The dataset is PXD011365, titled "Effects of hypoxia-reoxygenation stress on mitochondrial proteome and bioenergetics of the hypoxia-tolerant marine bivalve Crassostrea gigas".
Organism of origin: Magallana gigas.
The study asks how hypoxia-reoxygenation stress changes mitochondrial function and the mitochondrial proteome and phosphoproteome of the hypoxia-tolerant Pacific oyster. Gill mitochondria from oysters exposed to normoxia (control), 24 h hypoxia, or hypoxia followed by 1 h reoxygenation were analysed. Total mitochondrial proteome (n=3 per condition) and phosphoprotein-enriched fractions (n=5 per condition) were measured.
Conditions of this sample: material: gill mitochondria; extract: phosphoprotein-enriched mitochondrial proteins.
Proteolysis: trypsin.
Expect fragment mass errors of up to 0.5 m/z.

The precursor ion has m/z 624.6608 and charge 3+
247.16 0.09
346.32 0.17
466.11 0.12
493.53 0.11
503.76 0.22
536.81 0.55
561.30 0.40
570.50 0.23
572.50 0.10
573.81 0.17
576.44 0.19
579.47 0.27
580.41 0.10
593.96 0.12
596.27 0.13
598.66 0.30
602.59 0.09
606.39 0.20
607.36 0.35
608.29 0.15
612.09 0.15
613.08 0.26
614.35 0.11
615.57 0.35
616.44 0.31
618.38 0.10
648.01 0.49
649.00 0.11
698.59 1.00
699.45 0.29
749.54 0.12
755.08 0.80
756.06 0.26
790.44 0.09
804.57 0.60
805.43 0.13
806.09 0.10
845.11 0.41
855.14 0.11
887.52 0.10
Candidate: YTVITHNRPIVSDNSR - almost certain, 99%
Modifications: none | Calculated monoisotopic mass: 1870.9650 Da | Precursor error: -2.3 ppm | Matched intensity: 52% | Bonds covered: 9 of 15 | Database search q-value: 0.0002 | Order taken from the database: T5-H6, N7-R8, V11-N14, S15-R16
Ions assigned: 790.44 -> y7 | 887.52 -> y8 | 579.47 -> y10^2 | 698.59 -> y12^2 | 466.11 -> y12^3 | 755.08 -> y13^2 | 503.76 -> y13^3 | 804.57 -> y14^2 | 536.81 -> y14^3 | 855.14 -> y15^2 | 493.53 -> b8^2 | 598.66 -> b10^2 | 806.09 -> b14^2 | 247.16 -> b2-H2O | 570.50 -> y15^3 or y10-H2O^2 | 648.01 -> y11^2 or b11^2